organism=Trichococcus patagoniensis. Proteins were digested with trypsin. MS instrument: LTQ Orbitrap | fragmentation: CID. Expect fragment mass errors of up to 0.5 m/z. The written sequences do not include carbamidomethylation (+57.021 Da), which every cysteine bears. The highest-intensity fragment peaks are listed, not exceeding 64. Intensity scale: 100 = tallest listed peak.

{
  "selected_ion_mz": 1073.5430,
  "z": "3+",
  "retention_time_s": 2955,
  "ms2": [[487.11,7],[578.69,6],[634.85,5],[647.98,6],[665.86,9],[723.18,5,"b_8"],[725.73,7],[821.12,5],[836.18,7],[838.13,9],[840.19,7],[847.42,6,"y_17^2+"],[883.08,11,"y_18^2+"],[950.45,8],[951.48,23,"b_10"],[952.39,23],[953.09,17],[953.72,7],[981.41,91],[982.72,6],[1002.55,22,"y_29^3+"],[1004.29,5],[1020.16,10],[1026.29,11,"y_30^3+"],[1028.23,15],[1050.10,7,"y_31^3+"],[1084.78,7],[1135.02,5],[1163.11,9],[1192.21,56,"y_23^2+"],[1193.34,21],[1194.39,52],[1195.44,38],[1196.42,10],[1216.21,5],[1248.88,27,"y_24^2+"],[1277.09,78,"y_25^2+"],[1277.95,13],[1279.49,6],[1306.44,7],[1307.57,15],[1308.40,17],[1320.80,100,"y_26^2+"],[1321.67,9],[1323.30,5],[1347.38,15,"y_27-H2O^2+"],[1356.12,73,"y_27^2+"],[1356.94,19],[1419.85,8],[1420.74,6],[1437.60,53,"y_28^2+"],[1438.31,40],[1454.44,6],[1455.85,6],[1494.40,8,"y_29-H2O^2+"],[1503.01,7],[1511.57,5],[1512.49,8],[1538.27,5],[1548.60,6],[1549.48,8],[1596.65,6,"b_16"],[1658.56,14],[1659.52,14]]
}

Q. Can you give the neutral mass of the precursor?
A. 3217.607 Da, found by subtracting 1.00728 from the m/z and multiplying the difference by 3.

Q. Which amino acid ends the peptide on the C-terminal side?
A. Lysine, written K.

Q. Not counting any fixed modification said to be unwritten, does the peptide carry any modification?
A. No modification to report.

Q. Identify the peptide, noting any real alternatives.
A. AAAMYASGIDVIYQAAGDSGNGVFSEAKDIVK (probable, 90%)

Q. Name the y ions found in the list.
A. y17, y18, y23, y24, y25, y26, y27, y28, y29, y30 and y31.

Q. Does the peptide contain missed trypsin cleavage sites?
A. Uncut after K28; total 1.

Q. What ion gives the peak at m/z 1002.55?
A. m/z 1002.55 represents y_29^3+, namely the last 29 residues (MYASGIDVIYQAAGDSGNGVFSEAKDIVK), charge 3+.